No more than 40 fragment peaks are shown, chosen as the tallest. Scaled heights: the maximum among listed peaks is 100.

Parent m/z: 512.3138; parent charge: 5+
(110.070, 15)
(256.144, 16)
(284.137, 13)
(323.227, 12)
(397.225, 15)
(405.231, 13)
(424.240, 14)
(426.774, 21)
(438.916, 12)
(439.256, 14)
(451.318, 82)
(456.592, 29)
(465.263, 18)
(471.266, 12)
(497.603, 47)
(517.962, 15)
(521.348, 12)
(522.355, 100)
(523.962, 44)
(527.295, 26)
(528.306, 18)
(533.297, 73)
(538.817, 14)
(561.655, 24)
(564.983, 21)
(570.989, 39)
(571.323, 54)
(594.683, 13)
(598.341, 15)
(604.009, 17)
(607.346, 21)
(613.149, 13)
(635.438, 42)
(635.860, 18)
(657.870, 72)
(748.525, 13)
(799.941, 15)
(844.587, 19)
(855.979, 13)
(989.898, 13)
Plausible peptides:
1. [TMTpro]-K[TMTpro]DHSHTPWIVIIAK[TMTpro] (prob. 99%)
Elemental formula: C101[13C]21H196N24[15N]6O28; Theoretical neutral mass: 2556.5362 Da; Mass error: -1.4 ppm; Explained intensity: 62%; From protein: NEDD8-activating enzyme E1 regulatory subunit (NAE1, Q13564); Protein positions: 207-220; Protein's organism: Homo sapiens; Residues the ladder does not order: K1-D2, H3-S4
Fragment assignments:
522.355 y2
451.318 y1
533.297 b8+++
657.870 b6++
571.323 b9+++ isotope
635.438 y3
570.989 b9+++
426.774 b2++
607.346 b5++
604.009 b10+++
256.144 int. PW-CO
598.341 b5-H2O++
110.070 imm H
538.817 b4++
284.137 int. PW
855.979 b9++
405.231 b5+++
748.525 y4
438.916 b6+++
471.266 b7+++

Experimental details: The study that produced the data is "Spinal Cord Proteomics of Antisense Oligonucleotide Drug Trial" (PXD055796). Source species: Homo sapiens. Recorded for this sample: run type: fraction series; material: spinal cord tissue; extract: high-pH reversed-phase peptide fraction; fraction: 43. Digestion was done with trypsin. The fragmentation method was HCD, and the measurements were made on Orbitrap Astral.